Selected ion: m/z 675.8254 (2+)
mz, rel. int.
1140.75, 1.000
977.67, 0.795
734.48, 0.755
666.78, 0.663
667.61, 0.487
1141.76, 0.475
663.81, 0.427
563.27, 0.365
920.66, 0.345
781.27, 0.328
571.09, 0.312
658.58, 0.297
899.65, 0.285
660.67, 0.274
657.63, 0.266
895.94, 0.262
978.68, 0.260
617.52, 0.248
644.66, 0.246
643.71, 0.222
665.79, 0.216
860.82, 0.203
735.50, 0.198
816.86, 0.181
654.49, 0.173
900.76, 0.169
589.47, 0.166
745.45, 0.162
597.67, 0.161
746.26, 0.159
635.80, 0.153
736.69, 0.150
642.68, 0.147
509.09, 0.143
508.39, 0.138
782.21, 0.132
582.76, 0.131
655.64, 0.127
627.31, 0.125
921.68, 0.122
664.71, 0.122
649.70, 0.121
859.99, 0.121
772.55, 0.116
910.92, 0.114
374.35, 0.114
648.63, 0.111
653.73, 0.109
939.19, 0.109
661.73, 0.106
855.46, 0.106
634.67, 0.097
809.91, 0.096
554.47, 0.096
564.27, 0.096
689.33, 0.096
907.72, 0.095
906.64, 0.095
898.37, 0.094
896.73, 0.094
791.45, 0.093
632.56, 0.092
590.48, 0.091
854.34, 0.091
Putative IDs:
#1 PLYGWGNSGSGQK 0.99
Modifications: none
Molecular formula: C60H87N17O19
Matched intensity: 42%
Cleavages seen: 5 of 12
Precursor neutral mass: 1349.636 Da
Order not fixed by the main ion series: P1-L2, G6-N7, S8-K13
What each peak is:
| m/z | ion |
|---|---|
| 374.35 | b(3) |
| 563.27 | y(6) |
| 564.27 | y(6) M+1 |
| 571.09 | y(11)++ |
| 589.47 | a(5) |
| 617.52 | b(5) |
| 666.78 | prec-H2O++ |
| 734.48 | y(8) |
| 735.50 | y(8) M+1 |
| 920.66 | y(9) |
| 921.68 | y(9) M+1 |
| 977.67 | y(10) |
| 978.68 | y(10) M+1 |
| 1140.75 | y(11) |
| 1141.76 | y(11) M+1 |

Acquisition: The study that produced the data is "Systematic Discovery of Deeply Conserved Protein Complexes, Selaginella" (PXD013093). The sample under study is from Selaginella moellendorffii. The sample: run type: fraction series; material: green tissue; extract: native protein extract, size exclusion chromatography; fraction: SEC fraction 23. Protease for the digest: trypsin. Instrument used: Orbitrap Fusion Lumos. Expect fragment mass errors of up to 0.5 m/z.